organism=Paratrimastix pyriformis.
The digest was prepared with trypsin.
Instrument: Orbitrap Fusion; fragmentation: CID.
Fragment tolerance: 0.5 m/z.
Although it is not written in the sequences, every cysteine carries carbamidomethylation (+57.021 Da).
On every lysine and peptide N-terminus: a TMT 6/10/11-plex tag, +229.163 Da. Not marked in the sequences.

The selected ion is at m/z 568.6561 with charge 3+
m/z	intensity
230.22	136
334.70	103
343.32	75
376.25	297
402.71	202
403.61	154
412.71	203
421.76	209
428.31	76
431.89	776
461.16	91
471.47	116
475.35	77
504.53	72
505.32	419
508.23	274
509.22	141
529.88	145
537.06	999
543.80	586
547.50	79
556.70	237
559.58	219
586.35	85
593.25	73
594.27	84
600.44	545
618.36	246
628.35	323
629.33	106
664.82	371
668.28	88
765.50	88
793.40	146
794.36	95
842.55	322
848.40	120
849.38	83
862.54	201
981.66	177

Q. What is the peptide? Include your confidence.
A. AHVMSSPFLEK (0.99)

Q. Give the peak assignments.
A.
m/z 431.89: y5^2
m/z 543.80: b8^2
m/z 600.44: b9^2
m/z 505.32: y2
m/z 664.82: b10^2
m/z 842.55: b6
m/z 376.25: y1
m/z 618.36: y3
m/z 421.76: b6^2
m/z 412.71: b6-18^2
m/z 862.54: y5
m/z 334.70: b4^2
m/z 668.28: b4
m/z 765.50: y4
m/z 475.35: y6^2

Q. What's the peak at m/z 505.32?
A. The peak at m/z 505.32 belongs to y2, i.e. the last 2 residues (EK), charge 1+.

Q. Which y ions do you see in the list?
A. y1, y2, y3, y4, y5 and y6.

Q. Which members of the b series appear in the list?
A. b4, b6, b8, b9 and b10.

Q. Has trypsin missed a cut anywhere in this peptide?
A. Missed cleavages: none.